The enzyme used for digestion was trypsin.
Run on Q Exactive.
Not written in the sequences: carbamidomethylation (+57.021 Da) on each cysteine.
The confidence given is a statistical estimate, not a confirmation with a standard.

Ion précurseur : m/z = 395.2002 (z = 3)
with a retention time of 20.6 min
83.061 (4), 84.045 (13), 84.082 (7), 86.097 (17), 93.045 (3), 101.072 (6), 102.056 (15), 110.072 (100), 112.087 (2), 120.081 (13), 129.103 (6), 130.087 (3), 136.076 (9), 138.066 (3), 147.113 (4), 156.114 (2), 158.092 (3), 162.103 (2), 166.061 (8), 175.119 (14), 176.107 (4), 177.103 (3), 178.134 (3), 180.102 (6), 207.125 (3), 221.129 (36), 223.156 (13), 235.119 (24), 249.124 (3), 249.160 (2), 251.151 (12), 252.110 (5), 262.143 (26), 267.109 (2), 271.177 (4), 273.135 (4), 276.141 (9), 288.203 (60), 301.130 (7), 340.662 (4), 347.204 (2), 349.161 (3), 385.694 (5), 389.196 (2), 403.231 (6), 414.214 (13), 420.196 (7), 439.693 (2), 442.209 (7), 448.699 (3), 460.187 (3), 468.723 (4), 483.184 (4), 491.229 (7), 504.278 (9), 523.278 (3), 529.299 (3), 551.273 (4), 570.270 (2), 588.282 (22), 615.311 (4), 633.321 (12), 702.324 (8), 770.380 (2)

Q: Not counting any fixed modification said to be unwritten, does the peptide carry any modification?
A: None.

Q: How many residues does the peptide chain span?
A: 9 residues in total.

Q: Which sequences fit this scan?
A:
1. HIYHETDLR (confidence 99%)

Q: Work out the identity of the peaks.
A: E-H2O immonium (84.045), L/I immonium (86.097), E immonium (102.056), H immonium (110.072), R-NH3 immonium (112.087), Y immonium (136.076), y1-NH3 (158.092), y1 (175.119), a2 (223.156), b2 (251.151), int HE (267.109), y2-NH3 (271.177), int YH-CO (273.135), b4^2+ (276.141), y2 (288.203), int YH (301.130), b5^2+ (340.662), y6^2+ (385.694), prec-H2O^3+ (389.196), y3 (403.231), b3 (414.214), b7-H2O^2+ (439.693), b7^2+ (448.699), int HETD (483.184), y4 (504.278), a4 (523.278), b4 (551.273), y5-H2O (615.311), y5 (633.321), y6 (770.380)

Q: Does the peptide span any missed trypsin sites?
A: Zero missed sites.